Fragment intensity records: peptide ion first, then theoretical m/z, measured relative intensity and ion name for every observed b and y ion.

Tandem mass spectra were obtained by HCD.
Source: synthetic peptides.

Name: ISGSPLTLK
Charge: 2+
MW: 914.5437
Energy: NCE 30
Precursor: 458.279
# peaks
147.11 / 72.8 y(1)
201.12 / 61.1 b(2)
260.20 / 14.8 y(2)
571.38 / 8.8 y(5)
715.43 / 44.2 y(7)
802.47 / 100.0 y(8)

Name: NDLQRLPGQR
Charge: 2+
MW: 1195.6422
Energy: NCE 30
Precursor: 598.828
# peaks
175.12 / 16.0 y(1)
230.08 / 10.7 b(2)
343.16 / 6.1 b(3)
360.20 / 1.6 y(3)
363.72 / 1.0 y(6)++
419.23 / 0.6 b(7)++
427.75 / 2.2 y(7)++
457.25 / 23.2 y(4)
471.22 / 1.8 b(4)
484.29 / 100.0 y(8)++
541.81 / 1.9 y(9)++
570.34 / 10.2 y(5)
627.32 / 7.1 b(5)
740.40 / 11.2 b(6)
837.46 / 10.0 b(7)
894.48 / 0.7 b(8)
1022.54 / 10.6 b(9)

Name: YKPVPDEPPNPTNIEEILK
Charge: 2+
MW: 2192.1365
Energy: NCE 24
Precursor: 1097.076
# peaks
147.11 / 2.2 y(1)
260.20 / 4.4 y(2)
292.17 / 11.1 b(2)
373.28 / 3.5 y(3)
488.29 / 20.0 b(4)
502.32 / 3.6 y(4)
631.37 / 3.1 y(5)
682.87 / 10.2 y(12)++
700.37 / 14.1 b(6)
744.45 / 2.6 y(6)
829.41 / 29.2 b(7)
846.42 / 5.3 b(15)++
853.44 / 58.9 y(15)++
858.49 / 2.2 y(7)
910.94 / 9.5 b(16)++
951.50 / 100.0 y(17)++
967.48 / 12.7 b(17)++
1015.54 / 6.1 y(18)++
1024.02 / 11.6 b(18)++
1056.59 / 7.5 y(9)
1137.56 / 5.4 b(10)
1267.69 / 4.1 y(11)
1364.74 / 50.0 y(12)
1493.78 / 13.2 y(13)
1562.78 / 2.3 b(14)
1608.81 / 1.5 y(14)
1691.83 / 2.6 b(15)
1705.86 / 47.7 y(15)
1901.99 / 5.1 y(17)

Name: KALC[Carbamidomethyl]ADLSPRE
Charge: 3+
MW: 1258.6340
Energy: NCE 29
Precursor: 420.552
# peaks
148.06 / 3.0 y(1)
200.14 / 3.0 b(2)
201.11 / 8.6 y(3)++
237.13 / 6.1 b(4)++
244.63 / 7.7 y(4)++
272.65 / 2.0 b(5)++
301.17 / 1.5 y(5)++
304.16 / 3.5 y(2)
313.22 / 12.0 b(3)
330.16 / 3.6 b(6)++
401.21 / 100.0 y(3)
430.22 / 3.0 b(8)++
473.25 / 21.4 b(4)
488.25 / 75.4 y(4)
544.29 / 11.6 b(5)
601.33 / 27.1 y(5)
659.32 / 46.4 b(6)
716.36 / 9.9 y(6)
772.40 / 9.3 b(7)
787.39 / 1.4 y(7)
859.43 / 0.4 b(8)

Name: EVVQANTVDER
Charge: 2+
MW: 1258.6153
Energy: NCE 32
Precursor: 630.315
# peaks
175.12 / 12.0 y(1)
229.12 / 60.2 b(2)
304.16 / 45.6 y(2)
328.19 / 8.5 b(3)
367.18 / 0.3 y(6)++
419.19 / 20.7 y(3)
456.25 / 3.0 b(4)
466.73 / 4.5 y(8)++
516.26 / 4.2 y(9)++
518.26 / 12.4 y(4)
527.28 / 2.9 b(5)
619.30 / 19.4 y(5)
641.33 / 0.4 b(6)
733.35 / 51.9 y(6)
742.37 / 0.5 b(7)
804.38 / 100.0 y(7)
932.44 / 61.3 y(8)
1031.51 / 36.4 y(9)
1130.58 / 0.5 y(10)

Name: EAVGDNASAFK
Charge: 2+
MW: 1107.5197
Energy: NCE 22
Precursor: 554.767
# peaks
147.11 / 17.8 y(1)
201.09 / 36.5 b(2)
294.18 / 13.9 y(2)
300.16 / 12.7 b(3)
365.22 / 6.6 y(3)
405.19 / 5.3 y(8)++
452.25 / 13.3 y(4)
454.73 / 81.0 y(9)++
490.25 / 7.1 y(10)++
523.29 / 12.5 y(5)
637.33 / 17.6 y(6)
752.36 / 21.7 y(7)
809.38 / 100.0 y(8)
908.45 / 28.2 y(9)

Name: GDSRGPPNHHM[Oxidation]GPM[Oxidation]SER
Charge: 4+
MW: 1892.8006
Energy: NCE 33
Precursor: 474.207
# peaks
173.06 / 10.4 b(2)
175.12 / 32.3 y(1)
196.10 / 0.8 y(3)++
208.60 / 0.5 b(4)++
237.11 / 7.0 b(5)++
285.64 / 40.6 b(6)++
304.16 / 15.4 y(2)
318.14 / 31.2 y(5)++
334.16 / 7.2 b(7)++
346.66 / 7.3 y(6)++
352.50 / 3.9 b(10)+++
371.82 / 2.3 y(9)+++
391.19 / 100.0 y(3)
401.51 / 11.4 b(11)+++
416.19 / 21.2 b(4)
420.17 / 1.9 y(7)++
420.52 / 26.1 b(12)+++
452.87 / 4.4 b(13)+++
459.71 / 11.5 b(9)++
473.21 / 84.8 b(5)
474.54 / 1.5 y(12)+++
488.70 / 11.8 y(8)++
501.88 / 2.4 b(14)+++
528.24 / 28.9 b(10)++
538.23 / 24.7 y(4)
557.23 / 13.8 y(9)++
570.26 / 16.0 b(6)
574.59 / 7.3 y(15)+++
601.76 / 11.8 b(11)++
612.93 / 1.6 y(16)+++
614.25 / 6.4 y(10)++
630.27 / 51.3 b(12)++
635.28 / 12.8 y(5)
662.78 / 12.3 y(11)++
692.30 / 17.7 y(6)
781.36 / 15.4 b(8)
839.34 / 4.5 y(7)
861.38 / 2.3 y(15)++
918.42 / 17.7 b(9)
976.40 / 2.8 y(8)
1055.48 / 0.9 b(10)

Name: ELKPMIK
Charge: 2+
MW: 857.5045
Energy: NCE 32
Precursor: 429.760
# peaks
147.11 / 63.9 y(1)
243.13 / 4.7 b(2)
244.65 / 0.8 y(4)++
260.20 / 34.7 y(2)
308.70 / 5.7 y(5)++
365.24 / 3.9 y(6)++
371.23 / 2.3 b(3)
391.24 / 16.1 y(3)
468.28 / 0.6 b(4)
488.29 / 100.0 y(4)
599.32 / 7.1 b(5)
616.39 / 27.4 y(5)
712.41 / 4.8 b(6)
729.47 / 3.3 y(6)

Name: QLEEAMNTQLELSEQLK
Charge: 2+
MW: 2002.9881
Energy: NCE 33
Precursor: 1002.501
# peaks
147.11 / 18.7 y(1)
242.15 / 52.2 b(2)
260.20 / 25.3 y(2)
371.19 / 36.8 b(3)
388.26 / 31.4 y(3)
500.24 / 12.6 b(4)
517.30 / 30.6 y(4)
571.27 / 25.8 b(5)
604.33 / 100.0 y(5)
702.31 / 4.5 b(6)
717.41 / 67.7 y(6)
846.46 / 69.8 y(7)
917.40 / 3.2 b(8)
959.54 / 59.0 y(8)
1087.60 / 33.9 y(9)
1188.65 / 51.1 y(10)
1302.69 / 60.1 y(11)
1433.73 / 37.0 y(12)
1504.77 / 27.7 y(13)
1633.81 / 5.4 y(14)
1762.85 / 4.9 y(15)